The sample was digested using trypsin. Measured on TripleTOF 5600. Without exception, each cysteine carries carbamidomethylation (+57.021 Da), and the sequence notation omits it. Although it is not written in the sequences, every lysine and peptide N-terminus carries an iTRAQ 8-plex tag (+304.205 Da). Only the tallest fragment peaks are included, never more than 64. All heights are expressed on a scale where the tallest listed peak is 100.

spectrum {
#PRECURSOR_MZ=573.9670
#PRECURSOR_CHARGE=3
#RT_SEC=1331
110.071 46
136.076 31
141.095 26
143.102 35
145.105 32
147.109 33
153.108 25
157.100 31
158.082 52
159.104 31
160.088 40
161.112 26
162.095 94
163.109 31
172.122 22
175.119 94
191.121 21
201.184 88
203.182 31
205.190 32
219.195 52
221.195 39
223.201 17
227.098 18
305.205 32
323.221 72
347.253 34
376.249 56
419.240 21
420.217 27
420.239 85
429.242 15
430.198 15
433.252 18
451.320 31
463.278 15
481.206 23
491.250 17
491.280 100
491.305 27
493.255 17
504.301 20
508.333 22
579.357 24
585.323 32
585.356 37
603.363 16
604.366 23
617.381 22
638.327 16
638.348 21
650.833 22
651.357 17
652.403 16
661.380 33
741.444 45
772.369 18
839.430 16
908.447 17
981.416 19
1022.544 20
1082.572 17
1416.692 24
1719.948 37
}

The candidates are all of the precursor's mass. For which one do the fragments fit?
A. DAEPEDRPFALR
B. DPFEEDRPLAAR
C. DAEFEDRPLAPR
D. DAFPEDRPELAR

D, namely DAFPEDRPELAR.

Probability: 0.99
Assigned peaks: 175.119 y1, 420.217 y7-NH3^2, 420.239 b1, 463.278 a2, 491.280 b2, 493.255 y8^2, 638.348 b3, 650.833 y11^2, 741.444 y6, 839.430 y7-NH3, 1082.572 y9